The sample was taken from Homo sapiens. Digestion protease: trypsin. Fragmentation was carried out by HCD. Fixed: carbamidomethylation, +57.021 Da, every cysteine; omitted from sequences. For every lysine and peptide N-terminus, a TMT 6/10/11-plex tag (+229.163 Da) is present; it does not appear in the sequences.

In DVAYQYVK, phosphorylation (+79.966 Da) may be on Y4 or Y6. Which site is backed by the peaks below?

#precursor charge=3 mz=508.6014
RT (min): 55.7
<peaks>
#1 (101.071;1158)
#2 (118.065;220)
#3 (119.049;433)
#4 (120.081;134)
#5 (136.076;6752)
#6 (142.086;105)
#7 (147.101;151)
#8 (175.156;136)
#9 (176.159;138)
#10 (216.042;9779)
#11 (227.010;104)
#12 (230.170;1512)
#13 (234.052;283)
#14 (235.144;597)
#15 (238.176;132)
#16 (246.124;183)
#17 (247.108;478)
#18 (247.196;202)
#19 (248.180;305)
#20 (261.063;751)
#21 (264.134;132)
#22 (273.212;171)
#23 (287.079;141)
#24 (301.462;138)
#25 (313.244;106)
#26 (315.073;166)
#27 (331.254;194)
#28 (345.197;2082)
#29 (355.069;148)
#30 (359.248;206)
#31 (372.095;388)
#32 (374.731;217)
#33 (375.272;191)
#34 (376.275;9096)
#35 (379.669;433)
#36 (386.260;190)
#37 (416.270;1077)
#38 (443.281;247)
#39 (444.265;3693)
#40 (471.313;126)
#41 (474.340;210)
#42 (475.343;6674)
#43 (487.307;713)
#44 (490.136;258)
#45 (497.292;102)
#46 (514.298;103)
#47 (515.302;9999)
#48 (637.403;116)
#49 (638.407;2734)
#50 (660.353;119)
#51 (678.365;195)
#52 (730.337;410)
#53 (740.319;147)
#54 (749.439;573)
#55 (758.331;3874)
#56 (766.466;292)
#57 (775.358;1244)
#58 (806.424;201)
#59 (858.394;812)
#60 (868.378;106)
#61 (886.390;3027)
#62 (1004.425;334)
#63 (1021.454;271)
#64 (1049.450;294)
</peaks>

The modification must be on Y4, not on Y6, to fit y3 at 638.407, b4 at 758.331 and b5 at 886.390. The modification lies on Y4, hence DVAY[Phospho]QYVK.

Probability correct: 0.99
Peak assignments: {"imm(Q)": 101.071, "imm(Y)": 136.076, "imm(Y(ph))": 216.042, "tag ion": 230.170, "y2(2+)": 238.176, "AY[Phospho]-CO internal": 287.079, "AY[Phospho] internal": 315.073, "b1": 345.197, "y1-NH3": 359.248, "Y[Phospho]Q internal": 372.095, "y1": 376.275, "a2": 416.270, "b2": 444.265, "y2": 475.343, "a3": 487.307, "b3-H2O": 497.292, "b3": 515.302, "y3": 638.407, "a4": 730.337, "b4-H2O": 740.319, "y4-NH3": 749.439, "b4": 758.331, "y4": 766.466, "a5": 858.394, "b5-H2O": 868.378, "b5": 886.390, "a6": 1021.454, "b6": 1049.450}